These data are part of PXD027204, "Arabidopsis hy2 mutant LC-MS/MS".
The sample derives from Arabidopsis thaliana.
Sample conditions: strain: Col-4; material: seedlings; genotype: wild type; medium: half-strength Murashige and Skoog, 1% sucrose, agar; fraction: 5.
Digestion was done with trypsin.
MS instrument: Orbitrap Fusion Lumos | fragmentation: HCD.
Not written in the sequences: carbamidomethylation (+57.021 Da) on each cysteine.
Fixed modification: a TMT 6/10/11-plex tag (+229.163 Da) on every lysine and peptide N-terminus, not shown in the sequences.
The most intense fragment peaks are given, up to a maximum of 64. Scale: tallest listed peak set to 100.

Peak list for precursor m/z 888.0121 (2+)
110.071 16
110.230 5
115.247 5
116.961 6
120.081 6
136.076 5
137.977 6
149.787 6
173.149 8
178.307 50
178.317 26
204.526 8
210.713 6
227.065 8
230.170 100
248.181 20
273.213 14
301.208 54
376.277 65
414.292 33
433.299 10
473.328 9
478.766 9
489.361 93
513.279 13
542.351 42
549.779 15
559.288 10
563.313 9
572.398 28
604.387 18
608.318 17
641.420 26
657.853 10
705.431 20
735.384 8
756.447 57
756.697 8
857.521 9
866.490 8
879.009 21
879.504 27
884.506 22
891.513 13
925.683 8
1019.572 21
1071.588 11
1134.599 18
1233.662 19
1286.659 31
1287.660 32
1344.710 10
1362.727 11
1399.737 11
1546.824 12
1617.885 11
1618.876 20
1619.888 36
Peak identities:
* 230.170 = whole tag
* 273.213 = a(1)
* 301.208 = b(1)
* 376.277 = y(1)
* 414.292 = b(2)
* 489.361 = y(2)
* 542.351 = b(3)
* 559.288 = y(7)-17^2+
* 604.387 = y(3)
* 641.420 = b(4)
* 705.431 = y(4)
* 756.447 = b(5)
* 866.490 = b(6)-18
* 879.009 = p-18^2+
* 879.504 = p-17^2+
* 884.506 = b(6)
* 891.513 = y(5)
* 1019.572 = y(6)
* 1134.599 = y(7)
* 1233.662 = y(8)
* 1286.659 = b(9)
* 1287.660 = b(9) isotope
* 1344.710 = y(9)-17
* 1399.737 = b(10)
Shortlist: {"AIQVDQWTDIK": "99%"}
Modified residues: only the fixed ones
Chemical formula: C75[13C]8H133N17[15N]2O23
Calculated monoisotopic mass: 1774.0031 Da
Precursor mass error: +3.7 ppm
Bond coverage: 10 of 10
Neutral mass: 1774.010 Da